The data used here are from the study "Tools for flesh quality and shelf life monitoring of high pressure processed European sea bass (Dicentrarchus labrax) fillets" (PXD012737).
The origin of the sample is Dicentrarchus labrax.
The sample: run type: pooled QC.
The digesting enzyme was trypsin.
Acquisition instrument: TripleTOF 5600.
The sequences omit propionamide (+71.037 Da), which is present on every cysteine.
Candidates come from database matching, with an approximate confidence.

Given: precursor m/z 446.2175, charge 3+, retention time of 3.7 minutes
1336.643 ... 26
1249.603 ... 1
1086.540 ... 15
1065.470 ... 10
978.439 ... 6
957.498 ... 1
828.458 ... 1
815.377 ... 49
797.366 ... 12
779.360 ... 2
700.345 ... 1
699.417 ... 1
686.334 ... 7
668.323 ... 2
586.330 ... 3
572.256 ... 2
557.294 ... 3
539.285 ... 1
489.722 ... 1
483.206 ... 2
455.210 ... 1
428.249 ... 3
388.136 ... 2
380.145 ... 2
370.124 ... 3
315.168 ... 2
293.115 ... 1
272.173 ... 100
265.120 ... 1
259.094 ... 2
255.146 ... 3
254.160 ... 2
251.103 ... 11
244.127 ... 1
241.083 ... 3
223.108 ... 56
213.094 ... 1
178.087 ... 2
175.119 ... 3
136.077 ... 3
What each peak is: 175.119 y1 +R, 272.173 y2 +P, 586.330 y5 +AKD, 699.417 y6 +L, 828.458 y7 +E, 957.498 y8 +E, 1086.540 y9 +E, 1249.603 y10 +Y, 251.103 b2 +SY, 380.145 b3 +E, 1065.470 b9, 254.160 y2-H2O, 255.146 y2-NH3, 223.108 a2, 1336.643 parent, 241.083 internal EE-H2O, 244.127 internal KD, 259.094 internal EE, 265.120 internal YE-CO, 293.115 internal YE, 315.168 internal AKD, 370.124 internal EEE-H2O, 388.136 internal EEE, 428.249 internal LAKD, 136.077 immonium Y
ID: SYEEELAKDPR
How sure: secure
Lower-ranked matches: none in contention
Chemical formula: C57H89N15O22
Precursor error: +0.0 ppm
Matched intensity: 74%
Cleavages seen: 8 of 10
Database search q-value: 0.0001
Source protein: Maltose/maltodextrin-binding periplasmic protein (malE, P0AEX9)
Position in protein: 332-342
Order not fixed by the main ion series: A7-D9